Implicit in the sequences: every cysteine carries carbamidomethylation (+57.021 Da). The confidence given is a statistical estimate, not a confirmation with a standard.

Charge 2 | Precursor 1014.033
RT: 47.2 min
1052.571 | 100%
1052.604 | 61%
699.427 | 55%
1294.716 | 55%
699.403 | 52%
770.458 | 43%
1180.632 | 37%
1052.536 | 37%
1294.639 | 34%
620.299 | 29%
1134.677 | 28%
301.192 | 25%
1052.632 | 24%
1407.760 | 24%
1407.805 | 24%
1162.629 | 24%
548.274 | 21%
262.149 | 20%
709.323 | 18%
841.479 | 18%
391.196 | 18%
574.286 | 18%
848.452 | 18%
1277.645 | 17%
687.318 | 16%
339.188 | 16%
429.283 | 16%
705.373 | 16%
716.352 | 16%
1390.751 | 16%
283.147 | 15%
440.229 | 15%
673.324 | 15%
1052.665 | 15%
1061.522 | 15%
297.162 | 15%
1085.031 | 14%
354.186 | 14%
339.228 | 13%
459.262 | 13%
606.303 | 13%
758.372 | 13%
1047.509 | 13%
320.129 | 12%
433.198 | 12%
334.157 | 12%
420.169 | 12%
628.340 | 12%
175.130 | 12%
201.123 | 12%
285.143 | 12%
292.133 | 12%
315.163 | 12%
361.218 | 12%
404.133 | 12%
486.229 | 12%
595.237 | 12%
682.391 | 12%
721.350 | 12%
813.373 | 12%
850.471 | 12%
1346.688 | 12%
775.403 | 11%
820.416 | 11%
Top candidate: AASLNYLNQPNAAPLQVSR
P(correct): 0.90
PTMs: none | Theoretical neutral mass: 2026.0596 Da | Backbone bonds with an ion: 8 of 18 | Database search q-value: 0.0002 | Species: Mus musculus | Order not shown by the fragments: A1-Y6, L7-N8, P10-N11, P14-Q16, S18-R19
Interpreted peaks: y2 at 262.149, internal SLN at 315.163, y3 at 361.218, internal LNY at 391.196, b6 at 620.299, y6-NH3 at 682.391, y6 at 699.403, b7-NH3 at 716.352, y7 at 770.458, y8 at 841.479, y10 at 1052.571, y11-H2O at 1162.629, y11 at 1180.632, y12-NH3 at 1277.645, y13-NH3 at 1390.751, y13 at 1407.760

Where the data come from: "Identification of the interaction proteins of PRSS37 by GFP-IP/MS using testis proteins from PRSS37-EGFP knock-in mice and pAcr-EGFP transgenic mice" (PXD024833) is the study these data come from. The specimen is from Mus musculus. Sample details: material: testis; genotype: PRSS37-EGFP knock-in heterozygous; extract: anti-GFP immunoprecipitation. Digestion enzyme: trypsin. Source instrument: TripleTOF 5600.